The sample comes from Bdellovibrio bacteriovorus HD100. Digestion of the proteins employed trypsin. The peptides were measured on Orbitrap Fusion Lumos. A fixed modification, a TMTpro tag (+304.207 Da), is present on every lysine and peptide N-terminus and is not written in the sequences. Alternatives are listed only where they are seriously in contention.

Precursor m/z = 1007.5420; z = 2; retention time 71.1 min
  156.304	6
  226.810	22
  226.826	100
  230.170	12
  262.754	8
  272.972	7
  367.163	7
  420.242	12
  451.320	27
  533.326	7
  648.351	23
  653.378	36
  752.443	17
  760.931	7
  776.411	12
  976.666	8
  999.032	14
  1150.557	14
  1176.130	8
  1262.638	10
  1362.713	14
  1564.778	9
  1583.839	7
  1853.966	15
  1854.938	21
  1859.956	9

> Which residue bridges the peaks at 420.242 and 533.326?
The interval measures 113.084 and matches leucine or isoleucine (L/I), residue mass 113.084.

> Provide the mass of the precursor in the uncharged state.
First m/z − 1.00728, then × 2: 2013.069 Da.

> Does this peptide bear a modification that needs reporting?
No, none to report.

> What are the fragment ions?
{"y1": 451.320, "y3": 653.378, "y4": 752.443, "b1": 420.242, "b2": 533.326, "b3": 648.351, "b4": 776.411, "b8": 1262.638, "precursor-NH3^2+": 999.032}

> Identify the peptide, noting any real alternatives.
DLDQMNQLVSDK
Probability: 99%

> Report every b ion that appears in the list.
b1, b2, b3, b4 and b8.

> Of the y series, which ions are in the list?
y1, y3 and y4.